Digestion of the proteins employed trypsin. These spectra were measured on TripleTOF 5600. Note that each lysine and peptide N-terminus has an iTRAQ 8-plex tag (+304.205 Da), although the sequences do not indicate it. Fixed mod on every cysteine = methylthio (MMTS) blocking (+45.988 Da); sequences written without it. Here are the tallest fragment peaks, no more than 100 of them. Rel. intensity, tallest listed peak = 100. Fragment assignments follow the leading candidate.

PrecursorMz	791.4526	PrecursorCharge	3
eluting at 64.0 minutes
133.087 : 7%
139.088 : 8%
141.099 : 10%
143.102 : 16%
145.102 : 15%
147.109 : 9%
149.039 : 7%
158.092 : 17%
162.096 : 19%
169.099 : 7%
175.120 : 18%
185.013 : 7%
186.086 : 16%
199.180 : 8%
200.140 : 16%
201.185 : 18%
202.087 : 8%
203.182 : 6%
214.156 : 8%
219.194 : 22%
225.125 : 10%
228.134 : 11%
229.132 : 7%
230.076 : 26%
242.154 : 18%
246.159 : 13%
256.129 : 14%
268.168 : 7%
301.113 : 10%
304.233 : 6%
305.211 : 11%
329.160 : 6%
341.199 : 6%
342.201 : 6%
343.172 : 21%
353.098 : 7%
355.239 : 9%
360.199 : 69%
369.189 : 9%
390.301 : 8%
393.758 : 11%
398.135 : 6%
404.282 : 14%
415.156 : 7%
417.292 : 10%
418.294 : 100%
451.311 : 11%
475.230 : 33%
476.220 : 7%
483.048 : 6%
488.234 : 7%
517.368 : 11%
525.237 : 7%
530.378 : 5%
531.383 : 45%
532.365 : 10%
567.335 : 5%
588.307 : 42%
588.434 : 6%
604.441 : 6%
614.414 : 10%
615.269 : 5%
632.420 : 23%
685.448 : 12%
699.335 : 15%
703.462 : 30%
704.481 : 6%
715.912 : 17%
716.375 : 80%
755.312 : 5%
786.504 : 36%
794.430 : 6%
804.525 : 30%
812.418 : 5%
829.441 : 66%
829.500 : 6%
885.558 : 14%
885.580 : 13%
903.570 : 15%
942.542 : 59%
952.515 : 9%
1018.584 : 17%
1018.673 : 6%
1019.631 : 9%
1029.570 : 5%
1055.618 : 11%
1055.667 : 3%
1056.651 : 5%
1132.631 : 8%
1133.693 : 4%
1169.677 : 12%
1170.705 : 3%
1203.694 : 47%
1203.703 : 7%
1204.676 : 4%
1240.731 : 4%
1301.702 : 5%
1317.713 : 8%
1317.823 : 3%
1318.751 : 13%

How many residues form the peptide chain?
A total of 19 residues.

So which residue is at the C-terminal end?
Arginine, R.

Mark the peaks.
175.120 y1 | 246.159 y2 | 360.199 y3 | 475.230 y4 | 588.307 y5 | 716.375 y6 | 829.441 y7 | 942.542 y8 | 1055.618 y9 | 1169.677 y10 | 418.294 b1 | 531.383 b2 | 632.420 b3 | 703.462 b4 | 804.525 b5 | 903.570 b6 | 1132.631 b8 | 1203.694 b9 | 1317.713 b10 | 158.092 y1-17 | 229.132 y2-17 | 343.172 y3-17 | 699.335 y6-17 | 812.418 y7-17 | 614.414 b3-18 | 685.448 b4-18 | 786.504 b5-18 | 885.580 b6-18 | 390.301 a1 | 604.441 a3 | 186.086 int. NA | 200.140 int. NI-28 | 228.134 int. NI | 230.076 int. DN | 301.113 int. DNA | 415.156 int. DNAN | 305.211 whole tag

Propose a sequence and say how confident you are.
ILTATVDNANILLQIDNAR (0.99)